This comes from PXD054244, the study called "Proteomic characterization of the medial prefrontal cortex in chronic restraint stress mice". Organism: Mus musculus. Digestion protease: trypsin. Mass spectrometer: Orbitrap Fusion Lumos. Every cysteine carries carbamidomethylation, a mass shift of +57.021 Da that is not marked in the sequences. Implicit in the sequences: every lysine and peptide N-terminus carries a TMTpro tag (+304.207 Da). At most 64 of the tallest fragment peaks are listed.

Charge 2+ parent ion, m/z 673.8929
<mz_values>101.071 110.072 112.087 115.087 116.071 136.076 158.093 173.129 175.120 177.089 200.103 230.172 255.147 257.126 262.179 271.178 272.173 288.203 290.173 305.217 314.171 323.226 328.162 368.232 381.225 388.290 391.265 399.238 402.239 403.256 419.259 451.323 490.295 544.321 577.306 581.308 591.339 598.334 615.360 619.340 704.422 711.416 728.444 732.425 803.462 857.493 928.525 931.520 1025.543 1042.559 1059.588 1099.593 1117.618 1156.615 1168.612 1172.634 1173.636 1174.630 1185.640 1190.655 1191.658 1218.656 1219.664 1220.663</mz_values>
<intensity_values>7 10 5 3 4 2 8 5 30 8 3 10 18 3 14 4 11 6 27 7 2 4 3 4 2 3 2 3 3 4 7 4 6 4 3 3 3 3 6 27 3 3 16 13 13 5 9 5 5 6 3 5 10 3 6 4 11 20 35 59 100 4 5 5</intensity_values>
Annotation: 175.12 (y1+ +R); 288.20 (y2+ +L); 544.32 (y4+ +QQ); 615.36 (y5+ +A); 728.44 (y6+ +I); 857.49 (y7+ +E); 928.53 (y8+ +A); 419.26 (b1+ +N); 490.30 (b2+ +A); 619.34 (b3+ +E); 732.43 (b4+ +I); 803.46 (b5+ +A); 931.52 (b6+ +Q); 1059.59 (b7+ +Q); 158.09 (y1-NH3+); 271.18 (y2-NH3+); 399.24 (y3-NH3+); 598.33 (y5-NH3+); 711.42 (y6-NH3+); 1042.56 (b7-NH3+); 391.27 (a1+); 591.34 (a3+); 314.17 (int(AEI)); 328.16 (int(AQQ)); 101.07 (immonium Q); 112.09 (immonium R-NH3); 305.22 (whole tag)
Proposed peptide: NAEIAQQLR
ID confidence: 99%
Formula: C51[13C]7H100N16[15N]2O18
Error: +5.5 ppm
Share of listed intensity explained: 33%
Bond coverage: 8 of 8
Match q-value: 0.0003
Protein: Mitochondrial inner membrane protein OXA1L (Oxa1l, Q8BGA9)
Organism: Mus musculus
Measured neutral mass: 1345.771 Da